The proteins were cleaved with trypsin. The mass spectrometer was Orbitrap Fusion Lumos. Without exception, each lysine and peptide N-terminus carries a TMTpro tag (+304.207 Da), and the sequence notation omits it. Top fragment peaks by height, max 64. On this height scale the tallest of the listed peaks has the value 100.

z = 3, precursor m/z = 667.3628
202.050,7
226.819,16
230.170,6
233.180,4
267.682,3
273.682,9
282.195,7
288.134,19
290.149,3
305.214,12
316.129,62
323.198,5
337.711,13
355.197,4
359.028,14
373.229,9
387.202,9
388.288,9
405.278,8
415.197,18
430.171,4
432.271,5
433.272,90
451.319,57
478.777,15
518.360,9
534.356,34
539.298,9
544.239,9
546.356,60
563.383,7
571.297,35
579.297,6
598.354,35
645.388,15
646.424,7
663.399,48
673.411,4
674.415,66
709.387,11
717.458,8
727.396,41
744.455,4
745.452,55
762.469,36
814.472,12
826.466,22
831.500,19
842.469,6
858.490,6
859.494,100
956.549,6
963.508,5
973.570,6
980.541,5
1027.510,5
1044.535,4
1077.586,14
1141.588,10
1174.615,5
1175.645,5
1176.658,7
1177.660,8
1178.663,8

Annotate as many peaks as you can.
451.319 y1 +K | 598.354 y2 +M[Oxidation] | 727.396 y3 +E | 826.466 y4 +V | 1044.535 y5 +W[Dioxidation] | 1141.588 y6 +P | 571.297 y6(2+) | 433.272 b1 +Q | 546.356 b2 +L | 674.415 b3 +Q | 745.452 b4 +A | 859.494 b5 +N | 956.549 b6 +P | 1174.615 b7 +W[Dioxidation] | 534.356 y2-64 | 663.399 y3-64 | 709.387 y3-18 | 355.197 y3-18(2+) | 762.469 y4-64 | 980.541 y5-64 | 1027.510 y5-17 | 1077.586 y6-64 | 539.298 y6-64(2+) | 842.469 b5-17 | 405.278 a1 | 518.360 a2 | 646.424 a3 | 717.458 a4 | 831.500 a5 | 288.134 internal PW[Dioxidation]-28 | 316.129 internal PW[Dioxidation] | 415.197 internal PW[Dioxidation]V | 430.171 internal NPW[Dioxidation] | 544.239 internal PW[Dioxidation]VE | 305.214 whole tag

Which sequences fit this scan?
{"QLQANPW[Dioxidation]VEM[Oxidation]K": "90%"}

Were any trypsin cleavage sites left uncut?
No.

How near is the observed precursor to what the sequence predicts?
The calculated m/z equals 667.3637; accordingly, the error equals -1.4 ppm.